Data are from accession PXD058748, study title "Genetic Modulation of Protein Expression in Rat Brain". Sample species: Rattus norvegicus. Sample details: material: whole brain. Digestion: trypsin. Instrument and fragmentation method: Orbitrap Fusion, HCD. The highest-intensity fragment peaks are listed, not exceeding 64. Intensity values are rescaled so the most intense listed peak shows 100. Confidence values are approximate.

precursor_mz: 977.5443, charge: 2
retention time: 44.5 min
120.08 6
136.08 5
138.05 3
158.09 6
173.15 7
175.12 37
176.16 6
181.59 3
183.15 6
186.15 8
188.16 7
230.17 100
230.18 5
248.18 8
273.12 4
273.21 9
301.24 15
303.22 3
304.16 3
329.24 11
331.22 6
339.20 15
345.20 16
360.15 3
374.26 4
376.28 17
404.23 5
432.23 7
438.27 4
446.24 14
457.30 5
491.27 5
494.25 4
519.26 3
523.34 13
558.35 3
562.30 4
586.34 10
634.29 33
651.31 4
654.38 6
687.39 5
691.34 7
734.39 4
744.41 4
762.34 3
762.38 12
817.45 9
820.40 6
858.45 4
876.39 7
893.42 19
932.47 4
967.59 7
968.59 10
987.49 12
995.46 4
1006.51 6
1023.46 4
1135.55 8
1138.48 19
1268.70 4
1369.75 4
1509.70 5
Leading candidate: (tmt)-VQETGNEPLQVLIER (99%)
Calculated mass: 1953.0734 Da | Precursor mass error: +0.3 ppm | Backbone bonds with an ion: 9 of 14 | Measured neutral mass: 1953.074 Da | Stretches of unproven order: P8-I13
Identified fragments:
- y1 +R, 175.12
- y2 +E, 304.16
- y8, 967.59
- b1 +(tmt)-V, 329.24
- b2 +Q, 457.30
- b3 +E, 586.34
- b4 +T, 687.39
- b5 +G, 744.41
- b6 +N, 858.45
- b7 +E, 987.49
- y1-NH3, 158.09
- a1, 301.24
- a3, 558.35
- int(TGN), 273.12
- int(PLQ), 339.20
- int(PLQV), 438.27
- intact tag, 230.17